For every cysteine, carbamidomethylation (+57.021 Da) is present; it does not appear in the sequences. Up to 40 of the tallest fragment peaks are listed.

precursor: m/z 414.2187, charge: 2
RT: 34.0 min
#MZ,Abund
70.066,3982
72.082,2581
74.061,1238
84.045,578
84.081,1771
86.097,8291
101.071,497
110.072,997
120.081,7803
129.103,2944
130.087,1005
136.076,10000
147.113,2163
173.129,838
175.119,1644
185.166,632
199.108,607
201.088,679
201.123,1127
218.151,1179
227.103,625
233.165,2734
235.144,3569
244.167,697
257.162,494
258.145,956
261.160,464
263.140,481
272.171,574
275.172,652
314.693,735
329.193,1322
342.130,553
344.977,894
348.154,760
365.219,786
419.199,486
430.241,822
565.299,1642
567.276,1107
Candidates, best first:
1. YVAEFAK (good, 95%)
Mods: none | Elemental formula: C40H58N8O11 | Monoisotopic mass: 826.4225 Da | Matched intensity: 55% | Bond coverage: 4 of 6 | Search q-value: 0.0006 | Protein: 50S ribosomal protein L10 (PSRP, D8LTB2) | Protein's organism: Ectocarpus siliculosus | Neutral mass: 826.423 Da
Peak annotations: V immonium (72.082); E-H2O immonium (84.045); K-NH3 immonium (84.081); F immonium (120.081); y1-H2O (129.103); y1-NH3 (130.087); Y immonium (136.076); y1 (147.113); int(AE) (201.088); y2-NH3 (201.123); y2 (218.151); a2 (235.144); b2 (263.140); int(AEF) (348.154); y3 (365.219); y5 (565.299)

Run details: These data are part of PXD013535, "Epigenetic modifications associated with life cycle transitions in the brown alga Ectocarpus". The origin of the sample is Ectocarpus siliculosus. Sample details: strain: Ec32; material: histones from isolated nuclei; extract: acid-extracted histones, SDS-PAGE gel band, protease digest. Digestion of the proteins employed trypsin. Measured on Q Exactive HF-X (HCD).